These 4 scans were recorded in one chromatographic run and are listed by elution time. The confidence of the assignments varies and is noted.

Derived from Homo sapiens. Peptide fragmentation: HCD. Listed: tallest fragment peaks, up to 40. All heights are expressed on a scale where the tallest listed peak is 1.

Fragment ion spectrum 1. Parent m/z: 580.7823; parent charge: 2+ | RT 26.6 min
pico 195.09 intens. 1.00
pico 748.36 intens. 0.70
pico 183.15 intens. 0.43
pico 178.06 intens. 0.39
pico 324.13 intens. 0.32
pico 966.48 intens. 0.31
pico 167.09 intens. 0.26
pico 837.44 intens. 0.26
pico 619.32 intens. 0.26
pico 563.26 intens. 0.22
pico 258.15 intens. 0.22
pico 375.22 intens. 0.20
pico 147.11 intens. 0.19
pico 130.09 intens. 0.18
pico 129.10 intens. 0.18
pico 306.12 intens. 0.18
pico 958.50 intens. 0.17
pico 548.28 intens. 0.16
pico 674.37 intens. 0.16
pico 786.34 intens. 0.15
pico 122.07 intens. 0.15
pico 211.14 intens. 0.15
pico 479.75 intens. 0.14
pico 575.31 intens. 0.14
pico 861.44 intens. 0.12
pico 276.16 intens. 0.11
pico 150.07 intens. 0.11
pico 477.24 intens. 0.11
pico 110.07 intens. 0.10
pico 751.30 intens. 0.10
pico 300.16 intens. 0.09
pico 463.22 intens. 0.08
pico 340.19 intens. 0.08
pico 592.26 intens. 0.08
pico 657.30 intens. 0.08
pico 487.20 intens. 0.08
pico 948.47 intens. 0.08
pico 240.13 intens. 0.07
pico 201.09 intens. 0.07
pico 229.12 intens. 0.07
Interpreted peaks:
y1 147.11
y2 276.16
y3 375.22
y5 575.31
y6 674.37
y7 837.44
y8 966.48
b2 195.09
b3 324.13
b4 487.20
b6 657.30
b7 786.34
y1-H2O 129.10
y1-NH3 130.09
y2-H2O 258.15
y8-H2O 948.47
b3-H2O 306.12
a2 167.09
int AE 201.09
int EV 229.12
int VAE 300.16
int EYVA 463.22
H immonium 110.07
Possible sequences: {"GHEYVAEVEK": "very strong"}
Modifications: none
Elemental formula: C51H77N13O18
Precursor error: -0.8 ppm
Cleavages seen: 8 of 9
Organism: Homo sapiens
Residues whose order the peaks leave open: G1-H2

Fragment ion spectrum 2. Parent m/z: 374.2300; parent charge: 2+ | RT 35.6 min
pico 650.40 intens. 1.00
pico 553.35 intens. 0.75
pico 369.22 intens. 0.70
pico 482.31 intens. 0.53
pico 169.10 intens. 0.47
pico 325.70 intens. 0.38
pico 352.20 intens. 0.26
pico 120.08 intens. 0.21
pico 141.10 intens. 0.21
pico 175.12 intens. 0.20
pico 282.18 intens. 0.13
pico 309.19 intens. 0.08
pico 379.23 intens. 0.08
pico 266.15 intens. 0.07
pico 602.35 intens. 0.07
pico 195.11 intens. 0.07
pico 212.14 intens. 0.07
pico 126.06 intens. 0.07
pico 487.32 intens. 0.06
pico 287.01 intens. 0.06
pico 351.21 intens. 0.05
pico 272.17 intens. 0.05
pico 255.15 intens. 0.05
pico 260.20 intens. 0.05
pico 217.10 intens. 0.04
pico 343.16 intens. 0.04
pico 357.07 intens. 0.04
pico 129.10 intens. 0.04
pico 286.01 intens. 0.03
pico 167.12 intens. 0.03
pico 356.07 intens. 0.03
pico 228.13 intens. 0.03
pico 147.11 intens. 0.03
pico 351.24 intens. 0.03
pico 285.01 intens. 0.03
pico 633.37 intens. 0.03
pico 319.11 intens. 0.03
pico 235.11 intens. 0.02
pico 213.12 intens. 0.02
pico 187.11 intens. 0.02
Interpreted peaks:
y1 175.12
y2 272.17
y3 369.22
y4 482.31
y5 553.35
y6 650.40
y6++ 325.70
b2 195.11
b3 266.15
b4 379.23
y2-NH3 255.15
y3-H2O 351.21
y3-NH3 352.20
y6-NH3 633.37
a2 167.12
int PA-CO 141.10
int PA 169.10
int PAL 282.18
Possible sequences: {"PPALPPR": "moderate", "PPAIPPR": "very weak"}
Mass alone cannot separate the I and L versions.

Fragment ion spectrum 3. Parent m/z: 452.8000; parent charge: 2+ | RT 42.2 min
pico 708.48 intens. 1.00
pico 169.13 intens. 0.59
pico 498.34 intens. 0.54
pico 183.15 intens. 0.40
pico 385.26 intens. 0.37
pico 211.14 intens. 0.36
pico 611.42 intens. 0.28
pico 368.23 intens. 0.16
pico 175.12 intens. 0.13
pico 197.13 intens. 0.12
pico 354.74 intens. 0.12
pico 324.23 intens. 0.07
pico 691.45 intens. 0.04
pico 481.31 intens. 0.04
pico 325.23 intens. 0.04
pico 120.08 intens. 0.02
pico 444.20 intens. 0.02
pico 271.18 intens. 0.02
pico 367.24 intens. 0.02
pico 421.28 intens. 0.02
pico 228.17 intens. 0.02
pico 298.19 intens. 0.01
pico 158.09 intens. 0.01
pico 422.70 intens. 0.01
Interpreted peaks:
y1 175.12
y3 385.26
y4 498.34
y5 611.42
y6 708.48
y6++ 354.74
b2 197.13
y1-NH3 158.09
y2-NH3 271.18
y3-H2O 367.24
y3-NH3 368.23
y4-NH3 481.31
y6-NH3 691.45
a2 169.13
int PL-CO 183.15
int PL 211.14
int PLL 324.23
int PLLP 421.28
Possible sequences: {"PVPLLPIR": "strong"}
Modifications: none
Elemental formula: C44H77N11O9
Precursor error: -5.7 ppm
Cleavages seen: 5 of 7
Organism: Homo sapiens
Residues whose order the peaks leave open: P1-V2, P6-I7

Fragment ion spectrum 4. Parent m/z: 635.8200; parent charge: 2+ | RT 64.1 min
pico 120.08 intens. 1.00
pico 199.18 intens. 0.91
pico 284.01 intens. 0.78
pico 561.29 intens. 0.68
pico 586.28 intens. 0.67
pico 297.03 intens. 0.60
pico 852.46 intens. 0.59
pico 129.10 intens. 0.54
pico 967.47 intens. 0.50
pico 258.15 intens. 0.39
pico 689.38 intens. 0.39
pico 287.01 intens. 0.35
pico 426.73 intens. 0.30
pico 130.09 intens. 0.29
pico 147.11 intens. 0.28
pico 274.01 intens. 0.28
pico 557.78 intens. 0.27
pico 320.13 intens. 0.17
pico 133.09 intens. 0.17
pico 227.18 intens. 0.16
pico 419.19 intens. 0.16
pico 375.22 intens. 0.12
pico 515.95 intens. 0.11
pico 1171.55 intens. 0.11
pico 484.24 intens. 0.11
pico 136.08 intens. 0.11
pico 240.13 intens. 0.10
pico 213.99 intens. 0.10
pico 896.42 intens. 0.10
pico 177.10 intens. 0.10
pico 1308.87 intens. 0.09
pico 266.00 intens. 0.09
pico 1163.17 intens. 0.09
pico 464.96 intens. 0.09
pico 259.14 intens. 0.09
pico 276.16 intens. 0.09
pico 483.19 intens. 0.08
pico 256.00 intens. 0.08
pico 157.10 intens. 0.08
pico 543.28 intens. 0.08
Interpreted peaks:
y1 147.11
y2 276.16
y3 375.22
y5 561.29
y6 689.38
y7 852.46
y7++ 426.73
y8 967.47
y8++ 484.24
y9++ 557.78
y10 1171.55
y10++ 586.28
b2 157.10
b4 419.19
b8 896.42
y1-NH3 130.09
y2-H2O 258.15
y5-H2O 543.28
a2 129.10
int GFD 320.13
int GFDY 483.19
F immonium 120.08
Y immonium 136.08
Possible sequences: {"VGFDYKGEVEK": "very strong"}
Modifications: none
Elemental formula: C58H87N13O19
Precursor error: +1.0 ppm
Cleavages seen: 9 of 10
Organism: Homo sapiens
Residues whose order the peaks leave open: G7-E8